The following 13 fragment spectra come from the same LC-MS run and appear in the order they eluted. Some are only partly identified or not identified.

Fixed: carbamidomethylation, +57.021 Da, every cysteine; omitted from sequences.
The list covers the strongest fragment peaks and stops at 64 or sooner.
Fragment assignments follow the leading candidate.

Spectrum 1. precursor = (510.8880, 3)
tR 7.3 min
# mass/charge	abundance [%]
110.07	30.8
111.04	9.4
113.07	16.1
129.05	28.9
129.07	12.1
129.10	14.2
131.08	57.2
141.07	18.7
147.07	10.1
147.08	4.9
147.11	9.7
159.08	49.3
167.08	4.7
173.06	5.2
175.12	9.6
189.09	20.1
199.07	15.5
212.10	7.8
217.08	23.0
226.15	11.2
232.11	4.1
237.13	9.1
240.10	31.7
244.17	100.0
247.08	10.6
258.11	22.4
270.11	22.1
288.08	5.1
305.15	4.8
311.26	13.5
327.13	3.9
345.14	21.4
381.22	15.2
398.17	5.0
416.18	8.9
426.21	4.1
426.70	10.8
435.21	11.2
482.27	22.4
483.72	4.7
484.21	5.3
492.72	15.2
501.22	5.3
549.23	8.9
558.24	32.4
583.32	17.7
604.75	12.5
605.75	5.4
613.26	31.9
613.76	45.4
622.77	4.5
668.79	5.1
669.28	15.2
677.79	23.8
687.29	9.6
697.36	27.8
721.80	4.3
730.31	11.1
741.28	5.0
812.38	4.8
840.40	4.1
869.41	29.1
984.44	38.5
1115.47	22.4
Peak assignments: {"y1": 147.11, "y2": 244.17, "y3": 381.22, "y4": 482.27, "y5": 583.32, "y6": 697.36, "y7": 812.38, "y8": 869.41, "y8^2": 435.21, "y9": 984.44, "y9^2": 492.72, "y10": 1115.47, "y10^2": 558.24, "y13^2": 730.31, "b2": 159.08, "b4": 416.18, "y1-H2O": 129.10, "y2-H2O": 226.15, "y8-H2O^2": 426.21, "y9-H2O^2": 483.72, "y9-NH3^2": 484.21, "y10-H2O^2": 549.23, "y11-H2O^2": 613.26, "y11-NH3^2": 613.76, "y12-H2O^2": 677.79, "y13-NH3^2": 721.80, "b2-H2O": 141.07, "b3-H2O": 270.11, "b4-H2O": 398.17, "a2": 131.08, "int(DG)": 173.06, "int(SE-CO)": 189.09, "int(SE-H2O)": 199.07, "int(SE)": 217.08, "int(EQ-H2O)": 240.10, "int(MD)": 247.08, "int(EQ)": 258.11, "int(DGD)": 288.08, "int(SEQ-H2O)": 327.13, "int(SEQ)": 345.14, "Imm-H": 110.07}
Candidate: ASEQMDGDNTTHPK, firm

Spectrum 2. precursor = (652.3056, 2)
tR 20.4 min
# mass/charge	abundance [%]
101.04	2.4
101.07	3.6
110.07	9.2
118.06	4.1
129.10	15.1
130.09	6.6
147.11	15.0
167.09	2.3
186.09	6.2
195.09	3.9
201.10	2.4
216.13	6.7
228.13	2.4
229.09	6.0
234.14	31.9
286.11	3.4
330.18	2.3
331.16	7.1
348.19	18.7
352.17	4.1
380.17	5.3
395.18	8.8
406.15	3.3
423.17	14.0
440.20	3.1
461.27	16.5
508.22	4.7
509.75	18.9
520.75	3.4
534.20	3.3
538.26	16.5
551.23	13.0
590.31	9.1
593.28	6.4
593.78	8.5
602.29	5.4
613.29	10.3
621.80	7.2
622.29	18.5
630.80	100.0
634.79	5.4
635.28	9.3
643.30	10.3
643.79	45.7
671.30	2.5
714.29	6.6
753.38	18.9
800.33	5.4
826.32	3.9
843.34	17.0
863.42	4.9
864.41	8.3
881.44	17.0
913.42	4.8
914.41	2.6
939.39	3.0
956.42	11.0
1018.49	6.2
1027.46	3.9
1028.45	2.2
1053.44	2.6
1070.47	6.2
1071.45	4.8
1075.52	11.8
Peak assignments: {"y1": 147.11, "y2": 234.14, "y3": 348.19, "y4": 461.27, "y5": 590.31, "y6": 753.38, "y7": 881.44, "y8": 1018.49, "y8^2": 509.75, "y9": 1075.52, "y9^2": 538.26, "y10^2": 602.29, "b1": 101.04, "b2": 229.09, "b3": 286.11, "b4": 423.17, "b5": 551.23, "b6": 714.29, "b7": 843.34, "b8": 956.42, "b9": 1070.47, "y1-H2O": 129.10, "y1-NH3": 130.09, "y2-H2O": 216.13, "y3-H2O": 330.18, "y3-NH3": 331.16, "y7-H2O": 863.42, "y7-NH3": 864.41, "y10-H2O^2": 593.28, "y10-NH3^2": 593.78, "b4-NH3": 406.15, "b5-NH3": 534.20, "b7-NH3": 826.32, "b8-NH3": 939.39, "b9-NH3": 1053.44, "a2": 201.10, "a4": 395.18, "prec-H2O^2": 643.30, "prec-NH3^2": 643.79, "int(GH-CO)": 167.09, "int(QG)": 186.09, "int(GH)": 195.09, "int(LN)": 228.13, "Imm-Q": 101.07, "Imm-H": 110.07}
Candidate: (+43.01)-GQGHQYELNSK, firm

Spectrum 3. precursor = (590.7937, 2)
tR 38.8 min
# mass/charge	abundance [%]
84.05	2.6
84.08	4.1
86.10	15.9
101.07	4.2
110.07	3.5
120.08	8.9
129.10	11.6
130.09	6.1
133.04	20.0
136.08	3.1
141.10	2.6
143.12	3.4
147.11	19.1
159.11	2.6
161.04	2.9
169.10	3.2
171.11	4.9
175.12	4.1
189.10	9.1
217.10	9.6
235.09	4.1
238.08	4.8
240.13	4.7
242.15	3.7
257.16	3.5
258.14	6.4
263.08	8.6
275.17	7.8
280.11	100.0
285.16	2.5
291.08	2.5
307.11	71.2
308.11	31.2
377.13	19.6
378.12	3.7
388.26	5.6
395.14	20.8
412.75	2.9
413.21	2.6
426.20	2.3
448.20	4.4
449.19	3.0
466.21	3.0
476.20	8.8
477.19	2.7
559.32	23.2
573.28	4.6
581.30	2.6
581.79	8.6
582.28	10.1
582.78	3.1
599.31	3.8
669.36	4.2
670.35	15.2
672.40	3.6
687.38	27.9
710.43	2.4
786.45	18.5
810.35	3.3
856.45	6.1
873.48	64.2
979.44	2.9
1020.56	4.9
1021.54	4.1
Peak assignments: {"y1": 147.11, "y2": 275.17, "y3": 388.26, "y5": 559.32, "y6": 687.38, "y7": 786.45, "y8": 873.48, "b2": 308.11, "b3": 395.14, "y1-H2O": 129.10, "y1-NH3": 130.09, "y2-H2O": 257.16, "y2-NH3": 258.14, "y6-NH3": 670.35, "y8-NH3": 856.45, "b3-H2O": 377.13, "b4-H2O": 476.20, "a1": 133.04, "a2": 280.11, "prec-H2O^2": 581.79, "prec-NH3^2": 582.28, "int(LQ)": 242.15, "int(VQG)": 285.16, "int(QGNL)": 413.21, "Imm-Q-NH3": 84.05, "Imm-K-NH3": 84.08, "Imm-L/I": 86.10, "Imm-Q": 101.07, "Imm-F": 120.08}
Candidate: CFSVQGNLQK, firm

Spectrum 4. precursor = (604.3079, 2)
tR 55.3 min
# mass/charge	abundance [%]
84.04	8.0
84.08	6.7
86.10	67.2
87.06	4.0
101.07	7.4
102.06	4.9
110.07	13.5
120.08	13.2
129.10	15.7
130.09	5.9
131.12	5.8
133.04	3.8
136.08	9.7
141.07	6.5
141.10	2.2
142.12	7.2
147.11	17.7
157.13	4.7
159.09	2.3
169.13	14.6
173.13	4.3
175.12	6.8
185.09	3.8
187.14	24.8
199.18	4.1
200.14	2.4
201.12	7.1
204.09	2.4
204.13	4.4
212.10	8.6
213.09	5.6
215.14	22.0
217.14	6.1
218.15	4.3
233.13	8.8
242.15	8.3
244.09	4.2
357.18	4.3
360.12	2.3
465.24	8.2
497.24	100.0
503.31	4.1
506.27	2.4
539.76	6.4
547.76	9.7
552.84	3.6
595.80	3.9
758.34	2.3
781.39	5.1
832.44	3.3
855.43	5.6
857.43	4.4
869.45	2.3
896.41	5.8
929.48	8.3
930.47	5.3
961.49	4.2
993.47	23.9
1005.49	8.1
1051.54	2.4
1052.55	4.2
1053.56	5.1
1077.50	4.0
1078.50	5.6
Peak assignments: {"y1": 147.11, "y2": 218.15, "y5": 503.31, "y7": 781.39, "y8": 896.41, "y9": 993.47, "y9^2": 497.24, "y10^2": 547.76, "b2": 215.14, "y1-H2O": 129.10, "y1-NH3": 130.09, "y2-H2O": 200.14, "y2-NH3": 201.12, "y9-CH4SO^2": 465.24, "y10-NH3": 1077.50, "a2": 187.14, "int(PD-CO)": 185.09, "int(PD)": 213.09, "Imm-K-NH3": 84.08, "Imm-L/I": 86.10}
Candidate: ITPDMM(+15.99)ATLAK, tentative / ITPDM(+15.99)MATLAK, speculative
Too few site-determining ions to place the modification firmly.

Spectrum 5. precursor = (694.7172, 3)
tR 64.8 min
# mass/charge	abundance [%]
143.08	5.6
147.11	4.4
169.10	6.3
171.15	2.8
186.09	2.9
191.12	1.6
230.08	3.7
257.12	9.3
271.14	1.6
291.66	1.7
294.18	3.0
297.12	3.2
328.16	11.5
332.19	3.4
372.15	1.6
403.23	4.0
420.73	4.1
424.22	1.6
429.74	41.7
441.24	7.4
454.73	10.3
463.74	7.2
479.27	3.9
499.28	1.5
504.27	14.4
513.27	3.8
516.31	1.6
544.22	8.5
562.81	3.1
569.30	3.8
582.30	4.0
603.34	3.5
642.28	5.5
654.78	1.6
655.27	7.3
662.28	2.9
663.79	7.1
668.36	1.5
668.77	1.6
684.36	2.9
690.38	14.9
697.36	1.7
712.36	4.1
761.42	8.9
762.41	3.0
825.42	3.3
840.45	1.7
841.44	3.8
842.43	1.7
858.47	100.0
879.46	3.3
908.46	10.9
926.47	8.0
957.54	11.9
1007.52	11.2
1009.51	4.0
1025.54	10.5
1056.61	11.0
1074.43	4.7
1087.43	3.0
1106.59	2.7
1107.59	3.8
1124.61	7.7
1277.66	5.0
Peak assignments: {"y1": 147.11, "y3": 332.19, "y4": 403.23, "y5": 516.31, "y6": 603.34, "y7": 690.38, "y8": 761.42, "y9": 858.47, "y9^2": 429.74, "y10": 957.54, "y10^2": 479.27, "y11": 1056.61, "b2": 143.08, "b3": 257.12, "b4": 328.16, "b5": 441.24, "b6": 569.30, "b7": 697.36, "b8": 825.42, "b9": 926.47, "b10": 1025.54, "b11": 1124.61, "y9-H2O": 840.45, "y9-NH3": 841.44, "y9-H2O^2": 420.73, "b5-NH3": 424.22, "b9-H2O": 908.46, "b10-H2O": 1007.52, "b11-H2O": 1106.59, "b11-NH3": 1107.59, "int(PA)": 169.10, "int(AN)": 186.09}
Candidate: AANAIQQQTVVVPASSLANAK isolated at M+1, good

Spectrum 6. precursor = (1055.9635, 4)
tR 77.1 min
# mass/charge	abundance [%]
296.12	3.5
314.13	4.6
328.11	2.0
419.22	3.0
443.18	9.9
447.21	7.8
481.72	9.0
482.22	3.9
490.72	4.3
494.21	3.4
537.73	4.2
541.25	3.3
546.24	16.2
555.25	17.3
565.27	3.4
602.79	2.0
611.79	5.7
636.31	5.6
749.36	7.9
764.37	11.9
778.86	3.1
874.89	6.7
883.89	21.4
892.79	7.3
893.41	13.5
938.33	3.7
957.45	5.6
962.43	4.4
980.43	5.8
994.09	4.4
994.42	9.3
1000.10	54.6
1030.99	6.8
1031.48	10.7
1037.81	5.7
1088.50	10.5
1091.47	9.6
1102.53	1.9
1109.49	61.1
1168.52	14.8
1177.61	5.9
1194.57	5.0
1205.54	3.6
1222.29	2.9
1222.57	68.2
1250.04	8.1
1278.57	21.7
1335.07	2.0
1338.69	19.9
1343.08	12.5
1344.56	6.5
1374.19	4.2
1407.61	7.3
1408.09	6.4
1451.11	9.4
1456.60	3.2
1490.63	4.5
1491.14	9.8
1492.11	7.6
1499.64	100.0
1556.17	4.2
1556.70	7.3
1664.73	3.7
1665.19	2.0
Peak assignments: {"y8": 1102.53, "y12": 1556.70, "y12^2": 778.86, "y15^2": 957.45, "y16^2": 1030.99, "y17^2": 1088.50, "y18^2": 1168.52, "y19^2": 1250.04, "y20^2": 1278.57, "y21^2": 1343.08, "y22^2": 1407.61, "y23^2": 1451.11, "y24^2": 1499.64, "y24^3": 1000.10, "y25^2": 1556.17, "y25^3": 1037.81, "b5": 565.27, "b6": 636.31, "b7": 764.37, "b8": 893.41, "b8^2": 447.21, "b9": 980.43, "b9^2": 490.72, "b10": 1109.49, "b10^2": 555.25, "b11": 1222.57, "b11^2": 611.79, "b15": 1664.73, "y24-H2O^2": 1490.63, "y24-NH3^2": 1491.14, "b9-H2O": 962.43, "b9-H2O^2": 481.72, "b9-NH3^2": 482.22, "b10-H2O": 1091.47, "b10-H2O^2": 546.24, "b11-NH3": 1205.54, "b11-H2O^2": 602.79, "a11": 1194.57, "int(PSE-H2O)": 296.12, "int(PSE)": 314.13, "int(PSEE)": 443.18}
Candidate: LHEANAQESEIPSEEGYCDFNSRPNENSYCYQLLR isolated at M+1, good

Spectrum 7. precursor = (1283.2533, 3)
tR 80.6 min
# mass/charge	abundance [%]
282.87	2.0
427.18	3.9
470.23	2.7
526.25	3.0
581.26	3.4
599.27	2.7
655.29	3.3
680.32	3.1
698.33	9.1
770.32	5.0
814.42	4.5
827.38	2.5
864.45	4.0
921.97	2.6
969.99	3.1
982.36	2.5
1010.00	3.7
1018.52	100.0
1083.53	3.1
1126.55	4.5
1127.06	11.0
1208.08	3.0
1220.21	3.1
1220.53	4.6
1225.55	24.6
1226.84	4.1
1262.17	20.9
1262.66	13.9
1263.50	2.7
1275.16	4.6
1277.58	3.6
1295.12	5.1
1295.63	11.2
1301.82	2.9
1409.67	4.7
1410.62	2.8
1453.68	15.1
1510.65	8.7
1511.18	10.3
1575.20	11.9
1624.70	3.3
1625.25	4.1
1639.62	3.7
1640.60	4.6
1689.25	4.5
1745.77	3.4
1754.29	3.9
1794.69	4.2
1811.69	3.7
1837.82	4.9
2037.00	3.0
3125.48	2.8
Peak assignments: {"y14^2": 814.42, "y17^2": 969.99, "y18^2": 1018.52, "y20^2": 1126.55, "y21^2": 1208.08, "y23^2": 1295.12, "y25^2": 1409.67, "y28^2": 1575.20, "y30^2": 1689.25, "y33^2": 1837.82, "y33^3": 1225.55, "b5": 470.23, "b6": 599.27, "b7": 698.33, "b8": 827.38, "b17": 1811.69, "y18-NH3^2": 1010.00, "b6-H2O": 581.26, "b7-H2O": 680.32, "b17-NH3": 1794.69, "int(PAEE)": 427.18, "int(PAEEV)": 526.25, "int(PAEEVE)": 655.29, "y20^2 M+1": 1127.06, "y23^2 M+1": 1295.63}
Candidate: ATPAEEVEDSNDSSYSEPPDVQQQLNHYQSAALAR isolated at M+1, fair / ATPAEEVEDSN(+0.98)DSSYSEPPDVQQQLNHYQSAALAR, speculative
The extra dalton could be deamidation or an isotope peak.

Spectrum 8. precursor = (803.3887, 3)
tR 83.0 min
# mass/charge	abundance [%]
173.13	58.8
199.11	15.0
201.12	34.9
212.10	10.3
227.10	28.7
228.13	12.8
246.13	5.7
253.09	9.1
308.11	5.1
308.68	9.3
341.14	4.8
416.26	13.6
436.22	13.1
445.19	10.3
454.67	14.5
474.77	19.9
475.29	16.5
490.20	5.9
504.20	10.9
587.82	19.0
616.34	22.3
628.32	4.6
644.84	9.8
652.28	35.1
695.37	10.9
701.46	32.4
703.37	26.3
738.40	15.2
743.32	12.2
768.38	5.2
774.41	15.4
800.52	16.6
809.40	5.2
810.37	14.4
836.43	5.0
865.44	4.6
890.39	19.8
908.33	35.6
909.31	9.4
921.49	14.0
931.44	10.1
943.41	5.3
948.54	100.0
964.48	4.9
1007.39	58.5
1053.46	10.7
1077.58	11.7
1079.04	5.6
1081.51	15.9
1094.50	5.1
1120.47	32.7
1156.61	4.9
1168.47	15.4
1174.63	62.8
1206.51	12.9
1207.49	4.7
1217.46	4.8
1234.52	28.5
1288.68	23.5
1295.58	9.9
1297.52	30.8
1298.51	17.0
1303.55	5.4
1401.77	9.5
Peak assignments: {"y6": 738.40, "y8": 948.54, "y8^2": 474.77, "y9": 1077.58, "y10": 1174.63, "y10^2": 587.82, "y11": 1288.68, "y11^2": 644.84, "y12": 1401.77, "b8": 908.33, "b8^2": 454.67, "b9": 1007.39, "b9^2": 504.20, "b10": 1120.47, "b11": 1234.52, "b2-NH3": 227.10, "b3-H2O": 341.14, "int(NP)": 212.10, "int(IN)": 228.13}
Candidate: KDDNM(+15.99)GCAVINPEPITLTFEK, good

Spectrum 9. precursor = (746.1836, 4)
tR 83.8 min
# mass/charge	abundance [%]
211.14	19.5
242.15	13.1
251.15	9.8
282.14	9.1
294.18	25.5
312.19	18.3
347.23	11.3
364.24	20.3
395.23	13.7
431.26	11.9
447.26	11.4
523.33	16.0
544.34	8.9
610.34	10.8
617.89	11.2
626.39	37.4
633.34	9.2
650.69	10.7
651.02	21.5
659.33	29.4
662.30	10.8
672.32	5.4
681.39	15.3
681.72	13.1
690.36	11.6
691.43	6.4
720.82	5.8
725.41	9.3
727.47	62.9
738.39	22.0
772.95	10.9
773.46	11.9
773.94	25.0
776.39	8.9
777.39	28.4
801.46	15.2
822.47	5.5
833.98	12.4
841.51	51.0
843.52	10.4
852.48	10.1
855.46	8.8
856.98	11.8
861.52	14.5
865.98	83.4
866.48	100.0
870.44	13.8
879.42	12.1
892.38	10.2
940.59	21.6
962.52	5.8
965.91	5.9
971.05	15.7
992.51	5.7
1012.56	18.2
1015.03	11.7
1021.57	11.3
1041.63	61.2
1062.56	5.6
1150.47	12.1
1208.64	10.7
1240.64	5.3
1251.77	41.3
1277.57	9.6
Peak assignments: {"y3": 347.23, "y7": 727.47, "y7^2": 364.24, "y8": 841.51, "y9": 940.59, "y10": 1041.63, "y12": 1251.77, "y12^2": 626.39, "b3": 282.14, "b4": 395.23, "b5": 523.33, "b8": 861.52, "b8^2": 431.26, "b14^2": 772.95, "b15^2": 801.46, "b16^2": 865.98, "b18^2": 971.05, "b19^2": 1021.57, "b8-H2O": 843.52, "b16-H2O^2": 856.98, "int(PL)": 211.14, "int(IQ)": 242.15, "int(PTI-H2O)": 294.18, "int(PTI)": 312.19, "b16^2 M+1": 866.48}
Candidate: SPPLKPIQPKPTIM(+15.99)GEPITVNPALVSLK, good

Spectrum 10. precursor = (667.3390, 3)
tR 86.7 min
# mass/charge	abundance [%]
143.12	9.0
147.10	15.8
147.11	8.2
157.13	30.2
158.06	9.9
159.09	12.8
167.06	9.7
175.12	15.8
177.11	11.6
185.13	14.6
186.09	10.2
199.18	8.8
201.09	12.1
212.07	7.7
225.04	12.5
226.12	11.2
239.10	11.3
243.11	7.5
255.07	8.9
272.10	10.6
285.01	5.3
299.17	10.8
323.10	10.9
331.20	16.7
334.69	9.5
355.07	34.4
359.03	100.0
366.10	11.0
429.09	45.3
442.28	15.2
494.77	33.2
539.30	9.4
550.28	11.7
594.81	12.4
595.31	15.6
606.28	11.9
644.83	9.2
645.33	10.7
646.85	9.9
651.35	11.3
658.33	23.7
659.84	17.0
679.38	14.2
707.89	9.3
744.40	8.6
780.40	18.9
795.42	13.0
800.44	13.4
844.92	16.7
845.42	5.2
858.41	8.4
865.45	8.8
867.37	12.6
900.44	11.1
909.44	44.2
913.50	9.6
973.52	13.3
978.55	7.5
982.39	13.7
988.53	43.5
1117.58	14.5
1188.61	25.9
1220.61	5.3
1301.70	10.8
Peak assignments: {"y1": 147.11, "y3": 331.20, "y6": 744.40, "y8": 988.53, "y8^2": 494.77, "y9": 1117.58, "y10": 1188.61, "y10^2": 594.81, "y11": 1301.70, "y11^2": 651.35, "y12^2": 707.89, "y14^2": 800.44, "b1": 158.06, "b2": 272.10, "y9-H2O^2": 550.28, "b2-NH3": 255.07, "int(GQL)": 299.17, "y10^2 M+1": 595.31}
Candidate: (+43.01)-NNQGQLIAEPFYHLPSK isolated at M+1, good

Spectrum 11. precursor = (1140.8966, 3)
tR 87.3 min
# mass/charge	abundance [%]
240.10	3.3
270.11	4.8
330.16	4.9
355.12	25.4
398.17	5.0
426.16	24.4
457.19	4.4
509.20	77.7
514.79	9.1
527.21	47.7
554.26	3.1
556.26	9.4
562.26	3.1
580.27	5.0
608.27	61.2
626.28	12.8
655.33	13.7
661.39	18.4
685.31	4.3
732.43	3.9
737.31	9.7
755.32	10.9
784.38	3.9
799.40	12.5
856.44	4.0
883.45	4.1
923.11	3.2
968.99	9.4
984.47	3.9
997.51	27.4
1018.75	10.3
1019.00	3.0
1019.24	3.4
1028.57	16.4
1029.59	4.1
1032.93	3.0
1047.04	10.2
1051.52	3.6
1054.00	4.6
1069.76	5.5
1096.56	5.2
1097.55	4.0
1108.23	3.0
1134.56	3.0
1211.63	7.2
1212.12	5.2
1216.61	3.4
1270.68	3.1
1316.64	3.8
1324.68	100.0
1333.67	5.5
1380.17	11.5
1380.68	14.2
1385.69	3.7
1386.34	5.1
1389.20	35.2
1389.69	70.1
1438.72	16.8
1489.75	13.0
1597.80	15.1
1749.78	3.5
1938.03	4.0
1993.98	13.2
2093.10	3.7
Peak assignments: {"y6": 661.39, "y7": 732.43, "y10": 1028.57, "y10^2": 514.79, "y12": 1270.68, "y15": 1597.80, "y15^2": 799.40, "y18^2": 968.99, "y19": 1993.98, "y19^2": 997.51, "y20": 2093.10, "y20^2": 1047.04, "y21^2": 1096.56, "y23^2": 1211.63, "y25^2": 1324.68, "y26^2": 1389.20, "y27^2": 1438.72, "y26-H2O^2": 1380.17, "y26-NH3^2": 1380.68, "b2-NH3": 240.10, "b3-NH3": 355.12, "b4-NH3": 426.16, "b5-NH3": 527.21, "b6-NH3": 626.28, "b7-NH3": 755.32, "prec-H2O^3": 1134.56, "int(TVE)": 330.16, "int(EPET)": 457.19, "int(PETEV)": 556.26, "int(PETEVV)": 655.33, "y26^2 M+1": 1389.69}
Candidate: QQDATVEPETEVVGPELPDDLEPQAAPTSTKK isolated at M+1, fair / Q(+0.98)QDATVEPETEVVGPELPDDLEPQAAPTSTKK, speculative

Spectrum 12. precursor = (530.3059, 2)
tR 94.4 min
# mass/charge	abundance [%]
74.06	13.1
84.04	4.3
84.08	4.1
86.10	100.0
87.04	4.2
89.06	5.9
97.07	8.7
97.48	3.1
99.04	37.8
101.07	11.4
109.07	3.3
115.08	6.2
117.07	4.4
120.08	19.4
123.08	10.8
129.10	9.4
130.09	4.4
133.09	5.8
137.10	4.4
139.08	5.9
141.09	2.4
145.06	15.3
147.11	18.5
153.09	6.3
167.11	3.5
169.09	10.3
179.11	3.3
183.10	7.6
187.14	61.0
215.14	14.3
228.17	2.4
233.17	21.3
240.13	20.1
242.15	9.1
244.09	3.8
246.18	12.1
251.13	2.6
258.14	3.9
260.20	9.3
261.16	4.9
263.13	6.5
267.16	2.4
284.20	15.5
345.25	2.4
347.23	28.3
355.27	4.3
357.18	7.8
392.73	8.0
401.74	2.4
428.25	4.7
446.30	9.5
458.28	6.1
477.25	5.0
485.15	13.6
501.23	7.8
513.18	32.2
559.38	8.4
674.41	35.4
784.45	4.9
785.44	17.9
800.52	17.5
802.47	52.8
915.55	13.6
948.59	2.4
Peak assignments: {"y1": 147.11, "y2": 260.20, "y3": 347.23, "y4": 446.30, "y5": 559.38, "y6": 674.41, "y7": 802.47, "y7^2": 401.74, "y8": 915.55, "y8^2": 458.28, "b1": 145.06, "b2": 258.14, "b4": 501.23, "y1-H2O": 129.10, "y1-NH3": 130.09, "y4-NH3^2": 215.14, "y7-H2O": 784.45, "y7-NH3": 785.44, "y7-H2O^2": 392.73, "b2-H2O": 240.13, "a1": 117.07, "int(IQ)": 242.15, "int(QD)": 244.09, "int(IQD)": 357.18, "Imm-T": 74.06, "Imm-Q-NH3": 84.04, "Imm-K-NH3": 84.08, "Imm-L/I": 86.10, "Imm-Q": 101.07}
Candidate: (+43.01)-TIQDLVSLK, firm

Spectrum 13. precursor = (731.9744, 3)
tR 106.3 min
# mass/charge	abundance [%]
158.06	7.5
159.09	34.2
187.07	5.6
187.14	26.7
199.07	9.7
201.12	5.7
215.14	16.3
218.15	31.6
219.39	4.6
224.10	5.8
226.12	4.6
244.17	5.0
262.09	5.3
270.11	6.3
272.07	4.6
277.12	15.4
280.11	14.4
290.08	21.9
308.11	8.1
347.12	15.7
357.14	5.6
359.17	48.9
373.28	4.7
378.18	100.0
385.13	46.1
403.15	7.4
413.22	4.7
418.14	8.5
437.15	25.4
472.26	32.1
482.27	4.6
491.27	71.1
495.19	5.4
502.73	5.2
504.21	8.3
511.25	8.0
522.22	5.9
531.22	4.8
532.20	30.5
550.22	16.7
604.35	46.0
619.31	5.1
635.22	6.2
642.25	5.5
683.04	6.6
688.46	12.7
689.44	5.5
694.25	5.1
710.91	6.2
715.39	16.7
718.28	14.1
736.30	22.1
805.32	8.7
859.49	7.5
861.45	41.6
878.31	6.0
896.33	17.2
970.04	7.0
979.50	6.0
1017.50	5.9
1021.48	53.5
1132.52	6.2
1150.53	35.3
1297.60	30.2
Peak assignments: {"y2": 218.15, "y3": 378.18, "y4": 491.27, "y5": 604.35, "y7": 861.45, "y8": 1021.48, "y8^2": 511.25, "y9": 1150.53, "y10": 1297.60, "b4": 403.15, "b5": 550.22, "b6": 736.30, "b7": 896.33, "y2-NH3": 201.12, "y6-NH3": 715.39, "y8-NH3^2": 502.73, "y9-H2O": 1132.52, "b2-H2O": 199.07, "b3-H2O": 270.11, "b4-H2O": 385.13, "b5-H2O": 532.20, "b6-H2O": 718.28, "b7-H2O": 878.31, "a5": 522.22, "int(AD)": 187.07, "int(EC-CO)": 262.09, "int(EC-H2O)": 272.07, "int(FE)": 277.12, "int(CF-CO)": 280.11, "int(EC)": 290.08, "int(CF)": 308.11, "int(WC)": 347.12, "int(CEQ)": 418.14, "int(CFE)": 437.15, "Imm-W": 159.09}
Candidate: ESADFWCFECEQLLCAK isolated at M+1, good

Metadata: Sample organism: Homo sapiens. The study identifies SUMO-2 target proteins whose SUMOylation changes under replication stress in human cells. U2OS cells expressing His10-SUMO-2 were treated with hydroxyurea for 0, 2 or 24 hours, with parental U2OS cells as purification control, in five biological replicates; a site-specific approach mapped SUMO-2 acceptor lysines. Experimental condition: strain: U2OS; treatment: hydroxyurea; time: 2 h; extract: His10-SUMO-2 conjugate purification (denaturing). Enzyme: trypsin. Fragmentation used: HCD.